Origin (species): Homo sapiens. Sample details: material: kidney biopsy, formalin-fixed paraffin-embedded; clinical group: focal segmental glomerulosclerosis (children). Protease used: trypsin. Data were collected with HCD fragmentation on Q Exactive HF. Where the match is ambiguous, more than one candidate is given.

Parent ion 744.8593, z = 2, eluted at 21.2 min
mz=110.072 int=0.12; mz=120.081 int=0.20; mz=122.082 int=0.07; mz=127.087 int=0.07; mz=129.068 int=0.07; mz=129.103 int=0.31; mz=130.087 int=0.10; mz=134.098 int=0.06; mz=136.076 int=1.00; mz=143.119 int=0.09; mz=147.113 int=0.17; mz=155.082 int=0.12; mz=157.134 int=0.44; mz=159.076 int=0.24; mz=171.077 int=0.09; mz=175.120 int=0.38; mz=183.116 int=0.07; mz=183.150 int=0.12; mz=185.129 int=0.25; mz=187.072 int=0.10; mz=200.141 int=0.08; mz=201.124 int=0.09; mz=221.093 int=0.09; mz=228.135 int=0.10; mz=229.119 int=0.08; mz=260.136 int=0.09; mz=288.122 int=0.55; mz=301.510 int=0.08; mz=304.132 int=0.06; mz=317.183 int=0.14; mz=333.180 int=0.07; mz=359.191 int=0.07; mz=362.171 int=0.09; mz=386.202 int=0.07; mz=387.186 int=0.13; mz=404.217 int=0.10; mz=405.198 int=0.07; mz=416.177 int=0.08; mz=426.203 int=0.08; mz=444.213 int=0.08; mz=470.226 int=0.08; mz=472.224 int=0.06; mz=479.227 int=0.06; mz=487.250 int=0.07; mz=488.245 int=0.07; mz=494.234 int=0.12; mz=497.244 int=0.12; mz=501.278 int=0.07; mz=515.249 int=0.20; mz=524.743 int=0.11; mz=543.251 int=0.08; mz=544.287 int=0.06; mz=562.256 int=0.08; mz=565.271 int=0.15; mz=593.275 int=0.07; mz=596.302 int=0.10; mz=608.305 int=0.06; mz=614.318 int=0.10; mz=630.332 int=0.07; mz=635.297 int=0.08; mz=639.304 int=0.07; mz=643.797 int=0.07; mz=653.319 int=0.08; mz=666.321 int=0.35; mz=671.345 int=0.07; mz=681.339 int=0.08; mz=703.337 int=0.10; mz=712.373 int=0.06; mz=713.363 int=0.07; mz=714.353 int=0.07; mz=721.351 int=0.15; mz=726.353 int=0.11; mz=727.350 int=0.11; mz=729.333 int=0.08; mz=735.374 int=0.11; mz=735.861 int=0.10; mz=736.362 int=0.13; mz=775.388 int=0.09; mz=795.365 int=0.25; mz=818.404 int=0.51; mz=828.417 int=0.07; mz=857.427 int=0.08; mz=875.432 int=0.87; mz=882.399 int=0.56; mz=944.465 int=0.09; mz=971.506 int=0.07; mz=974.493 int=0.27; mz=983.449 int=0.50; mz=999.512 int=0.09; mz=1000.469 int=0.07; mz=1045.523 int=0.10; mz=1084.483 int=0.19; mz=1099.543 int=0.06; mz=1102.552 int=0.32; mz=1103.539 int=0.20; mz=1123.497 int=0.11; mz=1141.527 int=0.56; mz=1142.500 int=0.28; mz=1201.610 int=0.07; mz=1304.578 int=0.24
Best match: ALYGTTSETATW[+31.9898]R, 0.90
Mods: dioxidation on W12
Monoisotopic mass: 1487.6892 Da
Precursor error: +9.9 ppm
Matched intensity: 36%
Cleavages seen: 10 of 12
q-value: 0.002
Protein: Neprilysin (MME, P08473)
Stretches of unproven order: A1-L2, T11-W12
Peak assignments:
mz,ion
136.076,imm Y
157.134,a2+
175.120,y1+
185.129,b2+
488.245,b5-H2O+
494.234,y3+
562.256,y10-H2O++
565.271,y4+
643.797,y11-H2O++
666.321,y5+
735.861,precursor-H2O++
736.362,precursor-H2O++ 13C
795.365,y6+
882.399,y7+
983.449,y8+
1084.483,y9+
1123.497,y10-H2O+
1141.527,y10+
1304.578,y11+